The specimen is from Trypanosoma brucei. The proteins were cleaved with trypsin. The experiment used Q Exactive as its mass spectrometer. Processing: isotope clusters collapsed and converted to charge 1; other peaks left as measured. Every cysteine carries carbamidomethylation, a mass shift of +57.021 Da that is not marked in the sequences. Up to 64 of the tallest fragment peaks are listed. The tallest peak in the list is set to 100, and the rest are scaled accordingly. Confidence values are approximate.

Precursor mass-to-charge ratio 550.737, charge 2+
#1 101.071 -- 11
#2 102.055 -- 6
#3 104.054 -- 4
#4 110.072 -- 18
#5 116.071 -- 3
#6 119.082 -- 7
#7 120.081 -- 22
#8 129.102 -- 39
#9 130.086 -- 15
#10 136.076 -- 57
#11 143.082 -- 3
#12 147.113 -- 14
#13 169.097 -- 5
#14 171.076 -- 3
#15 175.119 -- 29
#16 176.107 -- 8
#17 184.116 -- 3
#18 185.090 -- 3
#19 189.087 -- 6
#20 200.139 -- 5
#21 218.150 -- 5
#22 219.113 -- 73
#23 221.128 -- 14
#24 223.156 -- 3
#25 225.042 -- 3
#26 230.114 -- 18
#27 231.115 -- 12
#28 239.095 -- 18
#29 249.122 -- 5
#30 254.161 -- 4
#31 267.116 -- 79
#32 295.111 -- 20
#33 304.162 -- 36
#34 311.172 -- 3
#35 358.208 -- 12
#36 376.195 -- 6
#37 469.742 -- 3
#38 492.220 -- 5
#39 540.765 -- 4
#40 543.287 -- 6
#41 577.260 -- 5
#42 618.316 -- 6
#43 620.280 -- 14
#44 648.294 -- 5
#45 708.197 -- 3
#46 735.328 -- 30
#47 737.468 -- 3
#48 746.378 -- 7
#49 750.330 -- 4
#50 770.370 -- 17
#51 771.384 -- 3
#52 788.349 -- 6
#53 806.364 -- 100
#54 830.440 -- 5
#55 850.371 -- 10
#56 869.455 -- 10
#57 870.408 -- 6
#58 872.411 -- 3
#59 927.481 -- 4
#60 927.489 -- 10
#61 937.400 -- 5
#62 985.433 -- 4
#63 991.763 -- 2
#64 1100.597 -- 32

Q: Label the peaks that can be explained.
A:
mz,ion
175.119,y_1 +R
304.162,y_2 +E
577.260,y_5 +GTD
648.294,y_6 +A
735.328,y_7 +S
806.364,y_8 +A
937.400,y_9 +M
295.111,b_2 +YM
788.349,y_8-H2O
267.116,a_2
230.114,internal ASA
102.055,immonium E
104.054,immonium M
136.076,immonium Y

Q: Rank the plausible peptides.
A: YMASAGTDER
Estimated probability: 99%

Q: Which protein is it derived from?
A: Uncharacterized protein (Tb04.3M17.270, Q584L0), residues 197 to 206; the same sequence is also encoded elsewhere (other genes: 1).

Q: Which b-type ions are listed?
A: b2.

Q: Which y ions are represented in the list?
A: y1, y2, y5, y6, y7, y8 and y9.